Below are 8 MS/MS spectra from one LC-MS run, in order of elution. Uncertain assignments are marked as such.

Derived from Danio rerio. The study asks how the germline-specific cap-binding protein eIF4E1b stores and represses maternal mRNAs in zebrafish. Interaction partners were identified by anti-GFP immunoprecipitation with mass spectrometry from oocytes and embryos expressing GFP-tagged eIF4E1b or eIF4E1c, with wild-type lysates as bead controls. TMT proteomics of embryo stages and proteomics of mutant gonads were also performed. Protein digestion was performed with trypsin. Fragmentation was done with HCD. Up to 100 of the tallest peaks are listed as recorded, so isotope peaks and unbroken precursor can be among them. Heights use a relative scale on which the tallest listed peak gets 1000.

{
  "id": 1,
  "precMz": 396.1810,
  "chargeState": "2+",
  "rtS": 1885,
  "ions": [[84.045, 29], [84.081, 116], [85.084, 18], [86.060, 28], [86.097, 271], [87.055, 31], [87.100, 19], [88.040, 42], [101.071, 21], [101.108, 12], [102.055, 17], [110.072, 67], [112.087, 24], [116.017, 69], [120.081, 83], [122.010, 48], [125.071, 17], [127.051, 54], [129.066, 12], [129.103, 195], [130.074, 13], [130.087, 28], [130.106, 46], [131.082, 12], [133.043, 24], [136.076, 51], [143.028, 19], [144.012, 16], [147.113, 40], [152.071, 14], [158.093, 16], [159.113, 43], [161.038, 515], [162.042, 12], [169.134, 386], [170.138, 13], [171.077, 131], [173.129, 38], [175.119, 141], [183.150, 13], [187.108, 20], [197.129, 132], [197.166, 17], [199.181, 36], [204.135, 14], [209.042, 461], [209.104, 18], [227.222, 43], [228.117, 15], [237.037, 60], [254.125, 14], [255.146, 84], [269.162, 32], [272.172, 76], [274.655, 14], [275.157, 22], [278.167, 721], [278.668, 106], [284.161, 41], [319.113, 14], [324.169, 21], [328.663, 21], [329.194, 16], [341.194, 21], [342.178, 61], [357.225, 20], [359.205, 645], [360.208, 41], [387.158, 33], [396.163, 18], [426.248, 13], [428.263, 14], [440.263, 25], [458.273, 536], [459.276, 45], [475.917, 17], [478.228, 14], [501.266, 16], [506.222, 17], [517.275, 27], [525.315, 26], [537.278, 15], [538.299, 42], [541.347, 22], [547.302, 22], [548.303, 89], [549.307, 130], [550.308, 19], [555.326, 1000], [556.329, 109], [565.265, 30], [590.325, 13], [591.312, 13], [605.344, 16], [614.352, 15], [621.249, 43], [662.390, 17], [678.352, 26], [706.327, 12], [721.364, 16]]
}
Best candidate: SC[+45.9877]PVSPR
Estimated confidence: 0.90
Measured neutral mass: 790.347 Da
Peak assignments:
m/z 175.12: y_1
m/z 272.17: y_2
m/z 359.21: y_3
m/z 458.27: y_4
m/z 555.33: y_5
m/z 278.17: y_5++
m/z 237.04: b_2
m/z 158.09: y_1-NH3
m/z 255.15: y_2-NH3
m/z 341.19: y_3-H2O
m/z 342.18: y_3-NH3
m/z 440.26: y_4-H2O
m/z 538.30: y_5-NH3
m/z 269.16: y_5-H2O++
m/z 209.04: a_2
m/z 159.11: VS-CO internal
m/z 169.13: PV-CO internal
m/z 187.11: VS internal
m/z 197.13: PV internal
m/z 284.16: PVS internal
m/z 112.09: immonium R-NH3
m/z 170.14: PV-CO internal isotope
m/z 278.67: y_5++ isotope
m/z 360.21: y_3 isotope
m/z 459.28: y_4 isotope
m/z 556.33: y_5 isotope

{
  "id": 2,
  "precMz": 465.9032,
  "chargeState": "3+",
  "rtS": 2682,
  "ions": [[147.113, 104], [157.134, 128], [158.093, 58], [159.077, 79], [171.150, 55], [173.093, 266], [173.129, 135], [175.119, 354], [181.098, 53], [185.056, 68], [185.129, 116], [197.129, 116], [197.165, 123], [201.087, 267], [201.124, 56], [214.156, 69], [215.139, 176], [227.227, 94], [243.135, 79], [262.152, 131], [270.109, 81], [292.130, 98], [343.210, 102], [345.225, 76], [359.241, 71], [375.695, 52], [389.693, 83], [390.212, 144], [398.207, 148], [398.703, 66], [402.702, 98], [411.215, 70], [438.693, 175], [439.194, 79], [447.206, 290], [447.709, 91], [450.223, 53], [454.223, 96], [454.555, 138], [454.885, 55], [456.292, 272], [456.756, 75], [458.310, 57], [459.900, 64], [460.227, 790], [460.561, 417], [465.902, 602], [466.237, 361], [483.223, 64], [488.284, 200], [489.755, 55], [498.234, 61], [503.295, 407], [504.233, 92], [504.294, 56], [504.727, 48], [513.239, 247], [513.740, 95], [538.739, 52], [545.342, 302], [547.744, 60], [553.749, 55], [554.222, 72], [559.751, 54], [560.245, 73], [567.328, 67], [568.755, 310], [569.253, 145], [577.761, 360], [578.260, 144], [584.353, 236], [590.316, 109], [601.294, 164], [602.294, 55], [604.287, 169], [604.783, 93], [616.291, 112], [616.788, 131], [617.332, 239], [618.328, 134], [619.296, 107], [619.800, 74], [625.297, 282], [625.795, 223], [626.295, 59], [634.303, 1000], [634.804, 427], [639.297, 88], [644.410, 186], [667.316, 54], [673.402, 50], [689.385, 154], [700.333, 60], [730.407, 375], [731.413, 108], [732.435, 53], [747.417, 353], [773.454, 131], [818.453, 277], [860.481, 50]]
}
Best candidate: no peptide assigned
Measured neutral mass: 1394.688 Da

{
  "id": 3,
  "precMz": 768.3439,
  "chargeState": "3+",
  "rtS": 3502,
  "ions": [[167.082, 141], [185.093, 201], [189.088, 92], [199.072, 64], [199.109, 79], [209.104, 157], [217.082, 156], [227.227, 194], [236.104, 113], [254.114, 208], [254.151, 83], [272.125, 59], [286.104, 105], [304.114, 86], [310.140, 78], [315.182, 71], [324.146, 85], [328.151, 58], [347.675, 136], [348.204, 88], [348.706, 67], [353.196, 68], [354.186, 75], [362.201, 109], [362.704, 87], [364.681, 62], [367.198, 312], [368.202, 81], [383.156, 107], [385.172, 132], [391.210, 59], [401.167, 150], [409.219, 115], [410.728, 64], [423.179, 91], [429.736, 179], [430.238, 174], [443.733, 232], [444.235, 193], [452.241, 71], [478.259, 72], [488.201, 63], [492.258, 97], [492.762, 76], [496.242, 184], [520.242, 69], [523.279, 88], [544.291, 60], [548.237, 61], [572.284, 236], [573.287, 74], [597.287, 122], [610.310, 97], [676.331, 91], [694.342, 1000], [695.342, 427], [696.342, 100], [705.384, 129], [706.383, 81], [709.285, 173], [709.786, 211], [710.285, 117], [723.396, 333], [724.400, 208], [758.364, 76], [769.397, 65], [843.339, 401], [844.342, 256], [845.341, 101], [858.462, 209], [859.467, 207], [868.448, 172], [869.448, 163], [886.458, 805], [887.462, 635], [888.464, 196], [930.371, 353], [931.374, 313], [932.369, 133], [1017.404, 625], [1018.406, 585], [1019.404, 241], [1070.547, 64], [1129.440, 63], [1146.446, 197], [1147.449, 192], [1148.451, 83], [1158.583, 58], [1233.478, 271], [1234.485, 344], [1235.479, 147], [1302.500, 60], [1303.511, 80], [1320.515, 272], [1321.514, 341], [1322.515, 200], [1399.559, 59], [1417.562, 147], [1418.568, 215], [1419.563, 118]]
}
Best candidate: KWHASLYPSSESSC[+45.9877]PTEGYK
Estimated confidence: 0.90
Measured neutral mass: 2302.010 Da
Peak assignments:
m/z 367.20: y_3
m/z 496.24: y_4
m/z 597.29: y_5
m/z 694.34: y_6
m/z 347.68: y_6++
m/z 843.34: y_7
m/z 930.37: y_8
m/z 1017.40: y_9
m/z 1146.45: y_10
m/z 1233.48: y_11
m/z 1320.52: y_12
m/z 1417.56: y_13
m/z 709.29: y_13++
m/z 315.18: b_2
m/z 452.24: b_3
m/z 523.28: b_4
m/z 610.31: b_5
m/z 723.40: b_6
m/z 362.20: b_6++
m/z 886.46: b_7
m/z 443.73: b_7++
m/z 492.26: b_8++
m/z 1070.55: b_9
m/z 676.33: y_6-H2O
m/z 1302.50: y_12-H2O
m/z 1399.56: y_13-H2O
m/z 705.38: b_6-H2O
m/z 353.20: b_6-H2O++
m/z 868.45: b_7-H2O
m/z 858.46: a_7
m/z 167.08: PS-H2O internal
m/z 185.09: PS internal
m/z 189.09: SE-CO internal
m/z 199.07: SE-H2O internal
m/z 199.11: PT internal
m/z 209.10: HA internal
m/z 217.08: SE internal
m/z 254.11: PSS-H2O internal
m/z 272.13: PSS internal
m/z 286.10: SSE-H2O internal
m/z 304.11: SSE internal
m/z 310.14: PTE-H2O internal
m/z 324.15: WH internal
m/z 328.15: PTE internal
m/z 385.17: PTEG internal
m/z 401.17: PSSE internal
m/z 409.22: HASL internal
m/z 488.20: PSSES internal
m/z 548.24: PTEGY internal
m/z 362.70: b_6++ isotope
m/z 368.20: y_3 isotope
m/z 444.24: b_7++ isotope
m/z 492.76: b_8++ isotope
m/z 695.34: y_6 isotope
m/z 696.34: y_6 2nd isotope
m/z 706.38: b_6-H2O isotope
m/z 709.79: y_13++ isotope
m/z 710.29: y_13++ 2nd isotope
m/z 724.40: b_6 isotope
m/z 844.34: y_7 isotope
m/z 845.34: y_7 2nd isotope
m/z 859.47: a_7 isotope
m/z 869.45: b_7-H2O isotope
m/z 887.46: b_7 isotope
m/z 888.46: b_7 2nd isotope
m/z 931.37: y_8 isotope
m/z 1018.41: y_9 isotope
m/z 1019.40: y_9 2nd isotope
m/z 1147.45: y_10 isotope
m/z 1148.45: y_10 2nd isotope
m/z 1234.49: y_11 isotope
m/z 1235.48: y_11 2nd isotope
m/z 1303.51: y_12-H2O isotope
m/z 1321.51: y_12 isotope
m/z 1322.52: y_12 2nd isotope
m/z 1418.57: y_13 isotope
m/z 1419.56: y_13 2nd isotope

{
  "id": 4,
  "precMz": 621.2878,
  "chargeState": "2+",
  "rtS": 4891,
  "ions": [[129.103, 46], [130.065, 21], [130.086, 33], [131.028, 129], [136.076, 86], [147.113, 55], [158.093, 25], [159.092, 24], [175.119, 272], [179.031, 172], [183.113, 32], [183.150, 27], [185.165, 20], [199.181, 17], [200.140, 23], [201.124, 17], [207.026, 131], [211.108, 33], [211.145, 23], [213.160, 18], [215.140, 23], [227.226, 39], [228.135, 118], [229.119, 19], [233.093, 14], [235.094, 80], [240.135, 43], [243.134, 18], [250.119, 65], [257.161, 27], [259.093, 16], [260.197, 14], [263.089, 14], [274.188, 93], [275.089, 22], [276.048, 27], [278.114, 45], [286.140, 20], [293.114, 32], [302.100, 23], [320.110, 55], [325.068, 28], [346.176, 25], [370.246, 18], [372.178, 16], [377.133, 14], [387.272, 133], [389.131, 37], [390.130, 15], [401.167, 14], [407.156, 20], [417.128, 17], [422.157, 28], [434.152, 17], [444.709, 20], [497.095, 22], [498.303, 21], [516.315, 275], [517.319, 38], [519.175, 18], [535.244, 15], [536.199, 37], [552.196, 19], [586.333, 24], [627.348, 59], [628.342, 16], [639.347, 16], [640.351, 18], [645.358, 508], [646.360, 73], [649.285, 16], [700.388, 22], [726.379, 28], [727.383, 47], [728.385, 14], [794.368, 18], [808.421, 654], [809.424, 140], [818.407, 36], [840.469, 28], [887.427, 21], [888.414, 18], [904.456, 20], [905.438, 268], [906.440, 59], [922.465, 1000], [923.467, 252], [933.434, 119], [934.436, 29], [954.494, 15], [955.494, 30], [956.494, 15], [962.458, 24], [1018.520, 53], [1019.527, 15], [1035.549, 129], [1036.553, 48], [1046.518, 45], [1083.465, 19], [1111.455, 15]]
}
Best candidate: GC[+45.9877]INYEELVR
Estimated confidence: 0.90
Measured neutral mass: 1240.561 Da
Peak assignments:
m/z 175.12: y_1
m/z 274.19: y_2
m/z 387.27: y_3
m/z 516.32: y_4
m/z 645.36: y_5
m/z 808.42: y_6
m/z 922.47: y_7
m/z 1035.55: y_8
m/z 207.03: b_2
m/z 320.11: b_3
m/z 434.15: b_4
m/z 158.09: y_1-NH3
m/z 257.16: y_2-NH3
m/z 370.25: y_3-NH3
m/z 498.30: y_4-H2O
m/z 627.35: y_5-H2O
m/z 904.46: y_7-H2O
m/z 905.44: y_7-NH3
m/z 1018.52: y_8-NH3
m/z 302.10: b_3-H2O
m/z 417.13: b_4-NH3
m/z 179.03: a_2
m/z 185.17: LV-CO internal
m/z 200.14: IN-CO internal
m/z 213.16: LV internal
m/z 215.14: EL-CO internal
m/z 228.14: IN internal
m/z 235.09: C[+45.9877]I-CO internal
m/z 243.13: EL internal
m/z 250.12: NY-CO internal
m/z 259.09: EE internal
m/z 263.09: C[+45.9877]I internal
m/z 278.11: NY internal
m/z 293.11: YE internal
m/z 372.18: EEL internal
m/z 377.13: C[+45.9877]IN internal
m/z 407.16: NYE internal
m/z 422.16: YEE internal
m/z 535.24: YEEL internal
m/z 536.20: NYEE internal
m/z 136.08: immonium Y
m/z 517.32: y_4 isotope
m/z 646.36: y_5 isotope
m/z 809.42: y_6 isotope
m/z 906.44: y_7-NH3 isotope
m/z 923.47: y_7 isotope
m/z 1019.53: y_8-NH3 isotope
m/z 1036.55: y_8 isotope

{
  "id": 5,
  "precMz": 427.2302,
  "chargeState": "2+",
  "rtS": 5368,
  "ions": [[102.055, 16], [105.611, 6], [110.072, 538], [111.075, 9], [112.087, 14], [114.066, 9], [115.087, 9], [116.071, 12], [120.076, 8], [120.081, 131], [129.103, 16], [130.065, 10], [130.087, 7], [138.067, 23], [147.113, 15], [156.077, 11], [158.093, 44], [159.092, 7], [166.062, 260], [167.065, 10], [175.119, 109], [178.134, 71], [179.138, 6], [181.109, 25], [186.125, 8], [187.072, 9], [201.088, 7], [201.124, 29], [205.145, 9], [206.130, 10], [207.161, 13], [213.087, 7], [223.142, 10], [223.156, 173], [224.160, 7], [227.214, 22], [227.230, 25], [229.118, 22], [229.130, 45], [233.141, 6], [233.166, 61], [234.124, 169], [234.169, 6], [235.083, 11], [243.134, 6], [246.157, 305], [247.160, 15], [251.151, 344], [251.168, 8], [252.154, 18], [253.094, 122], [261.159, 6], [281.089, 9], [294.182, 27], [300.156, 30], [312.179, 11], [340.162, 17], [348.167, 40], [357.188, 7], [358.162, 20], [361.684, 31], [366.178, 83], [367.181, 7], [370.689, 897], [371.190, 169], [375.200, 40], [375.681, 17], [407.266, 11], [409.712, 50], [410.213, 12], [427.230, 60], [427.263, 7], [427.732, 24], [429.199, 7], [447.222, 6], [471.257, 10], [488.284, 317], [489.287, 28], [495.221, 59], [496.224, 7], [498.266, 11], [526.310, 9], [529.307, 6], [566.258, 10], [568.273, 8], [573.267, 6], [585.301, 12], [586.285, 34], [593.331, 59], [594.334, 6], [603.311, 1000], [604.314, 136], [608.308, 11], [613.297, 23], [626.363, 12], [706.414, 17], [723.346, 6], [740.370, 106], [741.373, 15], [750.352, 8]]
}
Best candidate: LHDLEAR
Estimated confidence: 0.99
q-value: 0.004; Measured neutral mass: 852.446 Da; Order not shown by the fragments: none
Peak assignments:
m/z 175.12: y_1
m/z 246.16: y_2
m/z 375.20: y_3
m/z 488.28: y_4
m/z 603.31: y_5
m/z 740.37: y_6
m/z 370.69: y_6++
m/z 251.15: b_2
m/z 366.18: b_3
m/z 608.31: b_5
m/z 158.09: y_1-NH3
m/z 229.13: y_2-NH3
m/z 357.19: y_3-H2O
m/z 471.26: y_4-NH3
m/z 585.30: y_5-H2O
m/z 586.29: y_5-NH3
m/z 723.35: y_6-NH3
m/z 361.68: y_6-H2O++
m/z 233.14: b_2-H2O
m/z 348.17: b_3-H2O
m/z 223.16: a_2
m/z 427.23: p++
m/z 201.09: EA internal
m/z 201.12: DL-CO internal
m/z 229.12: DL internal
m/z 243.13: LE internal
m/z 253.09: HD internal
m/z 358.16: DLE internal
m/z 429.20: DLEA internal
m/z 495.22: HDLE internal
m/z 102.06: immonium E
m/z 110.07: immonium H
m/z 112.09: immonium R-NH3
m/z 111.08: immonium H isotope
m/z 224.16: a_2 isotope
m/z 247.16: y_2 isotope
m/z 252.15: b_2 isotope
m/z 367.18: b_3 isotope
m/z 371.19: y_6++ isotope
m/z 427.73: p++ isotope
m/z 489.29: y_4 isotope
m/z 496.22: HDLE internal isotope
m/z 604.31: y_5 isotope
m/z 741.37: y_6 isotope

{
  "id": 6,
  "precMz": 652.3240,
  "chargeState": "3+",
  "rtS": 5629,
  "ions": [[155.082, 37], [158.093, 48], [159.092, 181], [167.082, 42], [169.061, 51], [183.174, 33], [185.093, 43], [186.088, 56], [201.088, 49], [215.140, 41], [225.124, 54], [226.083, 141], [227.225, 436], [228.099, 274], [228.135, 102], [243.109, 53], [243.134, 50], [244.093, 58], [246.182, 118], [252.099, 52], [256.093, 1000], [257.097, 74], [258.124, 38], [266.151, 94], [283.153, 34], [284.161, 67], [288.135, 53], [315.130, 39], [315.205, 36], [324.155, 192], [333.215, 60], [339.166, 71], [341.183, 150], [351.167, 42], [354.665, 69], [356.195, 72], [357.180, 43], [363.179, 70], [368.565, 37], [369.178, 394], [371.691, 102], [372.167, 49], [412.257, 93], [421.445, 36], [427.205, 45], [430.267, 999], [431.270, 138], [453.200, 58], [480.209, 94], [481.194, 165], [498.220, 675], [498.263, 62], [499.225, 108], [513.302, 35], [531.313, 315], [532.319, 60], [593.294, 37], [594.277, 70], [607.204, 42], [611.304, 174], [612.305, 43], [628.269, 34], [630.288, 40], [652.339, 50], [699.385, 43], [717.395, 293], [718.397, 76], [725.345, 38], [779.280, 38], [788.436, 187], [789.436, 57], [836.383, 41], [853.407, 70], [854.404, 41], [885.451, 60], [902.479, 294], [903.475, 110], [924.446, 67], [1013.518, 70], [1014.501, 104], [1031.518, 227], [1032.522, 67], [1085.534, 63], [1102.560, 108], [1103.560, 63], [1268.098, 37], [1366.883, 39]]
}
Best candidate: (+26.02)-DNIELNQAENAWTPSVK
Estimated confidence: 0.85
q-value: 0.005; Measured neutral mass: 1953.950 Da; Order not shown by the fragments: D1-N2, V16-K17
Peak assignments:
m/z 246.18: y_2
m/z 333.22: y_3
m/z 430.27: y_4
m/z 531.31: y_5
m/z 717.40: y_6
m/z 788.44: y_7
m/z 902.48: y_8
m/z 1031.52: y_9
m/z 1102.56: y_10
m/z 256.09: b_2
m/z 369.18: b_3
m/z 498.22: b_4
m/z 611.30: b_5
m/z 725.35: b_6
m/z 853.41: b_7
m/z 924.45: b_8
m/z 315.21: y_3-H2O
m/z 412.26: y_4-H2O
m/z 513.30: y_5-H2O
m/z 699.39: y_6-H2O
m/z 885.45: y_8-NH3
m/z 1013.52: y_9-H2O
m/z 1014.50: y_9-NH3
m/z 1085.53: y_10-NH3
m/z 351.17: b_3-H2O
m/z 480.21: b_4-H2O
m/z 481.19: b_4-NH3
m/z 593.29: b_5-H2O
m/z 594.28: b_5-NH3
m/z 836.38: b_7-NH3
m/z 228.10: a_2
m/z 341.18: a_3
m/z 158.09: NA-CO internal
m/z 167.08: PS-H2O internal
m/z 185.09: PS internal
m/z 186.09: NA internal
m/z 201.09: AE internal
m/z 215.14: IE-CO internal
m/z 225.12: IE-H2O internal
m/z 226.08: EN-H2O internal
m/z 228.14: NI internal
m/z 243.11: NQ internal
m/z 243.13: IE internal
m/z 244.09: EN internal
m/z 258.12: AW internal
m/z 266.15: PSV-H2O internal
m/z 284.16: PSV internal
m/z 288.14: WT internal
m/z 315.13: AEN internal
m/z 339.17: NIE-H2O internal
m/z 356.20: LNQ internal
m/z 357.18: NIE internal
m/z 372.17: NAW internal
m/z 159.09: immonium W
m/z 257.10: b_2 isotope
m/z 431.27: y_4 isotope
m/z 499.23: b_4 isotope
m/z 532.32: y_5 isotope
m/z 612.31: b_5 isotope
m/z 718.40: y_6 isotope
m/z 789.44: y_7 isotope
m/z 854.40: b_7 isotope
m/z 903.48: y_8 isotope
m/z 1032.52: y_9 isotope
m/z 1103.56: y_10 isotope

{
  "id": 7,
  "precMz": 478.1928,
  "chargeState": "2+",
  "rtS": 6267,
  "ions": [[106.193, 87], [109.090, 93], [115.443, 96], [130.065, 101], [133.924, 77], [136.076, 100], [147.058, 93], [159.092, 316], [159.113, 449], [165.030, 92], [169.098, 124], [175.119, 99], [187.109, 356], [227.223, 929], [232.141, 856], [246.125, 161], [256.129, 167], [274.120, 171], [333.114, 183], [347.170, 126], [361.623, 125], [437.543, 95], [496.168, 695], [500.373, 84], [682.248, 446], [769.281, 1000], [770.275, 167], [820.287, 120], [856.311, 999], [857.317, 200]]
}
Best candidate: VSSWC[+45.9877]DGR
Estimated confidence: 0.90
Measured neutral mass: 954.371 Da
Peak assignments:
m/z 175.12: y_1
m/z 232.14: y_2
m/z 347.17: y_3
m/z 496.17: y_4
m/z 682.25: y_5
m/z 769.28: y_6
m/z 856.31: y_7
m/z 187.11: b_2
m/z 333.11: y_5-NH3++
m/z 169.10: b_2-H2O
m/z 256.13: b_3-H2O
m/z 159.11: a_2
m/z 246.13: SW-CO internal
m/z 274.12: SW internal
m/z 159.09: immonium W
m/z 857.32: y_7 isotope

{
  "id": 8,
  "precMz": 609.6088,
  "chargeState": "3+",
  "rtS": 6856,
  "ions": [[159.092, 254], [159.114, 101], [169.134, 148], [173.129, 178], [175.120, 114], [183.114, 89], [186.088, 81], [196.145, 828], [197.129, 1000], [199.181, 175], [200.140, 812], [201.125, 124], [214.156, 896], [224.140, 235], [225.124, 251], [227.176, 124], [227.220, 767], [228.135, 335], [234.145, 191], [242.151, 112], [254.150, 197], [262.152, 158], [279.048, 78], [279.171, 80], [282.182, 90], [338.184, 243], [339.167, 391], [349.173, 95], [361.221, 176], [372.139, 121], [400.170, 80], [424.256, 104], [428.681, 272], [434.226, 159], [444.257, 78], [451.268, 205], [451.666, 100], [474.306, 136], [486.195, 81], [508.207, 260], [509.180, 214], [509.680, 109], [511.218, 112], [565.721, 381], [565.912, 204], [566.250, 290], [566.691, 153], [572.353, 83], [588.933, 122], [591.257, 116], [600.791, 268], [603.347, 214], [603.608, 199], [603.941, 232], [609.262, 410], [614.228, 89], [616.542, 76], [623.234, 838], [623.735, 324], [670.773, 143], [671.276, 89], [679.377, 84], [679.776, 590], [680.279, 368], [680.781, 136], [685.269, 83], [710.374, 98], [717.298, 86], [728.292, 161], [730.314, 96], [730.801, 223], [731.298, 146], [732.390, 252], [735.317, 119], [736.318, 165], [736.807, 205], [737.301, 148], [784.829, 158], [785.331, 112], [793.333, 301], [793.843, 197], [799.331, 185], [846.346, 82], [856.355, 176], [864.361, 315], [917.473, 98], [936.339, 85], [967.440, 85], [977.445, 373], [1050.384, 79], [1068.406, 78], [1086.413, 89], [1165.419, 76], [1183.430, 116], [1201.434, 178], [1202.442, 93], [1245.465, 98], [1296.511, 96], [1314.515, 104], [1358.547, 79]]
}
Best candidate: ASLLDMC[+45.9877]EGQEELVSR as its M+1 isotope
Estimated confidence: 0.90
Measured neutral mass: 1825.805 Da (M+1 peak)
Peak assignments:
m/z 175.12: y_1
m/z 262.15: y_2
m/z 361.22: y_3
m/z 474.31: y_4
m/z 603.35: y_5
m/z 732.39: y_6
m/z 917.47: y_8
m/z 254.15: b_3-H2O
m/z 603.61: p-NH3+++
m/z 603.94: p-NH3+++ isotope